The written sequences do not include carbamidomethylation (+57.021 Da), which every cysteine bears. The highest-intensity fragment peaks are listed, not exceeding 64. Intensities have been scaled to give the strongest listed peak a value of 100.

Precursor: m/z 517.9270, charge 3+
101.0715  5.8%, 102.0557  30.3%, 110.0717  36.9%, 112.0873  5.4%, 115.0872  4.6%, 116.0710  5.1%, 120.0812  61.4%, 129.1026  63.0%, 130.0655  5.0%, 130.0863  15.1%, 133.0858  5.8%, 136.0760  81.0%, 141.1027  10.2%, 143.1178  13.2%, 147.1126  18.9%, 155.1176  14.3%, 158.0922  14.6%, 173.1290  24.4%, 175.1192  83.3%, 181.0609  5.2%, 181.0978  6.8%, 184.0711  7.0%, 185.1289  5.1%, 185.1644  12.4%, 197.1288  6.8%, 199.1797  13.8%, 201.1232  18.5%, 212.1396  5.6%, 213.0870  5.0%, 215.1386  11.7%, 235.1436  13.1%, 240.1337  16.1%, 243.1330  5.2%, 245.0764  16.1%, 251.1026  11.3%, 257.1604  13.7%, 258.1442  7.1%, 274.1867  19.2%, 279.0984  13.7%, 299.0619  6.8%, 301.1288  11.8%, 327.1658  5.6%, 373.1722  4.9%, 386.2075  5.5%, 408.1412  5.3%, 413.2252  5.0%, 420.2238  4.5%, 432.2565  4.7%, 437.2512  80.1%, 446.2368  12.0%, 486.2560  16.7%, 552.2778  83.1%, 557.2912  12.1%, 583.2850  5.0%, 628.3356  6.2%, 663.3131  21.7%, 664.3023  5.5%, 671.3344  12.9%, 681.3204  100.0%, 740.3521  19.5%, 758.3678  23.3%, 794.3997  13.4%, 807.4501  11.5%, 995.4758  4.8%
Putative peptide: KEDLAGGSLEDYVR [0.99]
Formula: C66H106N18O25; Monoisotopic mass: 1550.7577 Da; Precursor mass error: +1.0 ppm; Matched intensity: 66%; Protein: GTPase IMAP family member 6 (GIMAP6, Q6P9H5); Position in protein: 165-178; Protein's organism: Homo sapiens; Precursor neutral mass: 1550.759 Da; Stretches of unproven order: K1-E2
Ions assigned: y1 175.12, y2 274.19, y3 437.25, y4 552.28, y5 681.32, y6 794.40, y9 995.48, b2 258.14, b3 373.17, b4 486.26, b5 557.29, b7 671.33, b8 758.37, y1-NH3 158.09, y2-NH3 257.16, y3-NH3 420.22, y5-H2O 663.31, y5-NH3 664.30, b2-H2O 240.13, b7-H2O^2 327.17, b8-H2O 740.35, internal SL-CO 173.13, internal LA 185.13, internal SL 201.12, internal LE-CO 215.14, internal LE 243.13, internal ED 245.08, internal DY-CO 251.10, internal DY 279.10, internal EDY 408.14, E immonium 102.06, R-NH3 immonium 112.09, Y immonium 136.08

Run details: Sample source (organism): Homo sapiens. Sample conditions: material: peripheral blood mononuclear cells; treatment: inflammatory stimulation; extract: cytoplasmic protein fraction; method: Q Exactive, shotgun LC-MS/MS. The sample was digested using trypsin. MS2 fragmentation method: HCD.